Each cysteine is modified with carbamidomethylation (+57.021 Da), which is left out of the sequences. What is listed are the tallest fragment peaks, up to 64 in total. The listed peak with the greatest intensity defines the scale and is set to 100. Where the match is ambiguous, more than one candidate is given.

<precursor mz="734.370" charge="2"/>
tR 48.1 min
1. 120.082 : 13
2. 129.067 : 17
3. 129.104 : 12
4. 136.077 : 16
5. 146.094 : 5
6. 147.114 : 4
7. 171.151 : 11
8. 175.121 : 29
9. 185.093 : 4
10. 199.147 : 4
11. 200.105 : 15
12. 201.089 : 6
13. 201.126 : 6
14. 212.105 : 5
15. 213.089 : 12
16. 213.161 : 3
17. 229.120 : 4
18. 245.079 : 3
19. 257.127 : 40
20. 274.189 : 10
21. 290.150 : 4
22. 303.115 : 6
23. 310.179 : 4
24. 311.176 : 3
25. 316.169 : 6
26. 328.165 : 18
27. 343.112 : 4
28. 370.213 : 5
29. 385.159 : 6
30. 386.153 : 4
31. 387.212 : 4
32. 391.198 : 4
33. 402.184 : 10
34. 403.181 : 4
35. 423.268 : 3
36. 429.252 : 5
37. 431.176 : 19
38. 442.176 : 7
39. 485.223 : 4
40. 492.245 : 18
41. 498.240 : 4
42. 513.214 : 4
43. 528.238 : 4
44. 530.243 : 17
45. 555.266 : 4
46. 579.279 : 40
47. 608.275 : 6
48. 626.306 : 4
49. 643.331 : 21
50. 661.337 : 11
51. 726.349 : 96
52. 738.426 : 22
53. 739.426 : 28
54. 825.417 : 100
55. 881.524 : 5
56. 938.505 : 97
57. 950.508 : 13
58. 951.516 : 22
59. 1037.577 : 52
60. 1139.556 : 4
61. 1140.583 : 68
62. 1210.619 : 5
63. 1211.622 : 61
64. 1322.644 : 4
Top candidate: AQACVLVFSTTDR 99%
PTMs: only the fixed ones
Chemical formula: C62H102N18O21S
Explained intensity: 51%
Backbone bonds with an ion: 10 of 12
Species: Homo sapiens
Stretches of unproven order: A1-Q2, A3-C4
Ion assignments:
- 120.082: imm F
- 175.121: y_1
- 200.105: b_2
- 213.161: int. VL
- 290.150: y_2
- 391.198: y_3
- 403.181: a_4
- 431.176: b_4
- 492.245: y_4
- 513.214: b_5-NH3
- 530.243: b_5
- 579.279: y_5
- 626.306: b_6-NH3
- 643.331: b_6
- 726.349: y_6
- 825.417: y_7
- 938.505: y_8
- 1037.577: y_9

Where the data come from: Sample source (organism): Homo sapiens. Fragmentation mode: HCD.